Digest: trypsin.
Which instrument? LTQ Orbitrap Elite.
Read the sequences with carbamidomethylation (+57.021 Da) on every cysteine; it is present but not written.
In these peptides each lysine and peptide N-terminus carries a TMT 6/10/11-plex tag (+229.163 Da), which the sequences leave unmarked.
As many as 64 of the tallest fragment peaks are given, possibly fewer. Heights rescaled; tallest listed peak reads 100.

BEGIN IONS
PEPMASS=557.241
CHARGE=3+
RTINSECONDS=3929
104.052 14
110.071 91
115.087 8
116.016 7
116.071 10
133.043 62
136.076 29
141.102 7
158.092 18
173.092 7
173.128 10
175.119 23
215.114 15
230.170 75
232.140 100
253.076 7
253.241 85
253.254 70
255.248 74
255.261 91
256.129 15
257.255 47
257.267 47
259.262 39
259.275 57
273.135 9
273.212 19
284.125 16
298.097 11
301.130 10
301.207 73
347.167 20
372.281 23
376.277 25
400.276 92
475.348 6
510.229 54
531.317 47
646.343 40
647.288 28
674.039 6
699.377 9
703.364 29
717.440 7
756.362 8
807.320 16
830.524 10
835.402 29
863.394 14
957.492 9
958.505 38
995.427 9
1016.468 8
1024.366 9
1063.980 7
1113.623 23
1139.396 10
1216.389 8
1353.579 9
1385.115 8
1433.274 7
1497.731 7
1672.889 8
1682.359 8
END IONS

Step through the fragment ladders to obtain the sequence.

The precursor ion at m/z 557.241 carries charge 3+, so its neutral mass is 1668.701 Da.

Starting from water plus a proton (19.018), the y series reads from the C-terminus:
y1 175.119: +156.101 = R
y2 232.140: +57.021 = G
y3 347.167: +115.027 = D
y4 510.229: +163.062 = Y
y5 647.288: +137.059 = H
y6 807.320: +160.032 = C(+57.02)
y8 1024.366: +217.046 = a gap that may be C(+57.02) + G (this step gives no order)
y9 1139.396: +115.030 = a mass that would fit D
Delta (MH+ - last y): 530.31 = a stretch that the mass alone does not identify

The b series is read from the N-terminus and starts from a proton (1.007):
b1 301.207: +300.200 = A with the terminal +229.16
b2 400.276: +99.069 = V
b3 531.317: +131.041 = M
b4 646.343: +115.026 = a mass that would fit D
b5 703.364: +57.021 = G
b6 863.394: +160.030 = C(+57.02)

That gives AVM[115.026]GCCHYDGR; these steps do not settle the rest.

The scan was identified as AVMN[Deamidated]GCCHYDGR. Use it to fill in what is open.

The gap of 115.026 is N[Deamidated], calculated 115.027.
Total: 1668.701 Da calculated, 1668.701 Da from the precursor.

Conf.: very strong
Peak annotations: 104.052 is imm M | 110.071 is imm H | 133.043 is imm C(cam) | 136.076 is imm Y | 158.092 is y1-NH3+ | 175.119 is y1+ | 215.114 is y2-NH3+ | 230.170 is cleaved tag | 232.140 is y2+ | 273.135 is internal HY-CO | 273.212 is a1+ | 298.097 is internal CH | 301.130 is internal HY | 301.207 is b1+ | 347.167 is y3+ | 372.281 is a2+ | 400.276 is b2+ | 510.229 is y4+ | 531.317 is b3+ | 646.343 is b4+ | 647.288 is y5+ | 703.364 is b5+ | 807.320 is y6+ | 835.402 is a6+ | 863.394 is b6+ | 1024.366 is y8+ | 1139.396 is y9+